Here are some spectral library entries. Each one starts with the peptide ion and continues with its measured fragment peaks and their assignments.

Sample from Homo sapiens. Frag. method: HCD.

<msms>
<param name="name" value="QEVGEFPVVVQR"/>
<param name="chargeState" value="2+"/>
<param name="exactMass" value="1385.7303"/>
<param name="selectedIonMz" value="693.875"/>
<mzs>120.081 129.066 129.103 136.076 147.114 173.129 175.119 187.072 195.076 197.129 200.139 201.123 212.103 213.088 230.114 240.098 241.081 251.103 255.020 258.109 286.139 296.196 303.178 312.156 313.023 322.141 334.141 339.167 340.150 349.221 357.177 385.219 396.186 397.172 402.247 422.756 433.209 501.315 508.207 525.230 526.216 543.249 569.326 580.690 600.386 672.299 673.292 676.362 684.764 684.867 685.369 696.324 697.437 746.391 773.386 844.505 886.469 973.548 975.566 1013.550 1030.570 1129.638 1258.692 1434.028</mzs>
<intensities>6 2 7 7 2 2 12 17 5 2 2 2 13 5 18 22 8 6 2 26 15 2 9 6 2 2 5 11 20 10 16 2 2 13 14 5 2 12 2 9 12 2 6 2 7 7 6 3 2 54 57 2 100 2 2 44 2 10 2 2 57 45 2 2</intensities>
<label>"imm(F)" "" "" "" "" "" "y1" "internal-GE" "" "internal-PV" "" "" "" "" "a2" "b2-H2O" "b2-NH3" "" "" "b2" "internal-EVG" "internal-PVV" "y2" "" "" "" "internal-GEF" "b3-H2O" "b3-NH3" "y6^2" "b3" "y3-NH3" "b4-H2O" "b4-NH3" "y3" "y7^2" "internal-VGEF" "y4" "" "b5-H2O" "b5-NH3" "" "" "" "y5" "b6-H2O" "" "" "" "precursor-H2O^2" "precursor-H2O^2 isotope" "" "y6" "" "" "y7" "" "y8" "" "y9-NH3" "y9" "y10" "y11" ""</label>
</msms>
Confidence in the match: 0.99